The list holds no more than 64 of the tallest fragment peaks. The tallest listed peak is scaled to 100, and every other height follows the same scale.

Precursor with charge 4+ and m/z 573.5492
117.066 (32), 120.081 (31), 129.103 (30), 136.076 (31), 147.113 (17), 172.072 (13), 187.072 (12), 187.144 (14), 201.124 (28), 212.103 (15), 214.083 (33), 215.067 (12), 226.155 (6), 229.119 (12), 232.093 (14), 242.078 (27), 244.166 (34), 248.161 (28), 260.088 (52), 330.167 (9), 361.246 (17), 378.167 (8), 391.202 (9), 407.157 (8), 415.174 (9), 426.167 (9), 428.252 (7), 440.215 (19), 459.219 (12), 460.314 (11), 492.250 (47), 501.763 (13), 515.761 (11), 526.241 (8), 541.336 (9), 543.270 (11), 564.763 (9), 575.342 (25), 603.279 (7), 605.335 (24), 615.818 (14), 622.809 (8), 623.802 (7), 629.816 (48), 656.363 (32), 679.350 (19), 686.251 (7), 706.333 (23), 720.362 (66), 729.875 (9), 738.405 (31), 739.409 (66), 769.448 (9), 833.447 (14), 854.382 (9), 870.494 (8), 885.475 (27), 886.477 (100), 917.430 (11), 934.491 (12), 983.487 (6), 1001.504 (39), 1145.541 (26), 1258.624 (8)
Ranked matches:
1. YKNHYPNIDIVTLDITM(ox)PK: firm, 99%
Mods: oxidation on M17; Elemental formula: C104H163N25O31S; Error: +0.4 ppm; Matched intensity: 44%; Bond coverage: 14 of 18; Precursor neutral mass: 2290.168 Da; Residues the ladder does not order: Y1-H4, P6-N7
Peaks accounted for:
y1-H2O: 129.103
immonium Y: 136.076
y1: 147.113
y2-H2O: 226.155
y2: 244.166
TLD internal: 330.167
y3: 391.202
NHY internal: 415.174
y4-CH4SO: 428.252
PNID internal: 440.215
b7 2+: 459.219
y4: 492.250
b8 2+: 515.761
b4-NH3: 526.241
y5-CH4SO: 541.336
b4: 543.270
b9-NH3 2+: 564.763
y5: 605.335
b10 2+: 629.816
y6-CH4SO: 656.363
b11 2+: 679.350
b5: 706.333
y6: 720.362
b12 2+: 729.875
y7-CH4SO: 769.448
y7: 833.447
y8-CH4SO: 870.494
b7: 917.430
y8: 934.491
b9: 1145.541
b10: 1258.624

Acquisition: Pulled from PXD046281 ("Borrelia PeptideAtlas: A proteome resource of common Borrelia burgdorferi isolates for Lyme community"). Organism of origin: Borreliella burgdorferi. Experimental condition: run type: fraction series; strain: B31-5A4; extract: total proteome, high pH reversed-phase fractionation; fraction: fraction 10.